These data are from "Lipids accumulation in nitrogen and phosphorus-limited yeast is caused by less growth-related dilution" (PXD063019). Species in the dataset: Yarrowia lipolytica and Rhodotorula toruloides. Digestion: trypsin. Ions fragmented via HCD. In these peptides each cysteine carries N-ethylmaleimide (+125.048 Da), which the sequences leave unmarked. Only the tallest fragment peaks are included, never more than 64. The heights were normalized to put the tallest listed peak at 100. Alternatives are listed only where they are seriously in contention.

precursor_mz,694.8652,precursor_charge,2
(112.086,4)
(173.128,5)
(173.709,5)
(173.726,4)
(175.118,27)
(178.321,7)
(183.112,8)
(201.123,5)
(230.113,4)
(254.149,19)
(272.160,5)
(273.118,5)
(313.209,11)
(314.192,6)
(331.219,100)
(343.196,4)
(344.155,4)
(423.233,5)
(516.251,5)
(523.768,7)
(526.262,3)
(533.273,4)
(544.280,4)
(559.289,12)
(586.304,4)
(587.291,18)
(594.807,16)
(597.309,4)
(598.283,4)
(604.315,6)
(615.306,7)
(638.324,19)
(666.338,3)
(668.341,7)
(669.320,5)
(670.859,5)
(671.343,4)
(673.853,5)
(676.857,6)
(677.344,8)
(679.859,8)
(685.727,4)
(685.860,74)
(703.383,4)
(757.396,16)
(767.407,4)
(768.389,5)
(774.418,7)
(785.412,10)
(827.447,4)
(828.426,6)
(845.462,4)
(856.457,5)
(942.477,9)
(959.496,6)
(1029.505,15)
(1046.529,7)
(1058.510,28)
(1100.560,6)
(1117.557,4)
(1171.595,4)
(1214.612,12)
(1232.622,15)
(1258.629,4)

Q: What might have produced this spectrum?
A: LSAASNAAVASDRR
Confidence in the match: confident, 99%

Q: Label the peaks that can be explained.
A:
175.12 y1
331.22 y2
533.27 y4
604.32 y5
703.38 y6
774.42 y7
845.46 y8
423.23 y8^2+
959.50 y9
1046.53 y10
523.77 y10^2+
1117.56 y11
559.29 y11^2+
594.81 y12^2+
638.32 y13^2+
201.12 b2
272.16 b3
343.20 b4
615.31 b7
785.41 b9
856.46 b10
1058.51 b12
1214.61 b13
313.21 y2-18
314.19 y2-17
516.25 y4-17
586.30 y5-18
587.29 y5-17
757.40 y7-17
827.45 y8-18
828.43 y8-17
942.48 y9-17
1029.51 y10-17
183.11 b2-18
254.15 b3-18
526.26 b6-18
598.28 b7-17
668.34 b8-18
669.32 b8-17
767.41 b9-18
768.39 b9-17
173.13 a2
685.86 precursor-18^2+
230.11 int SAA
273.12 int ASN
344.16 int AASN
112.09 R-17 immonium

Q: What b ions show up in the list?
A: b2, b3, b4, b7, b9, b10, b12 and b13.

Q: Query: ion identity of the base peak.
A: m/z 331.219 = y2; the last 2 residues (RR), charge 1+.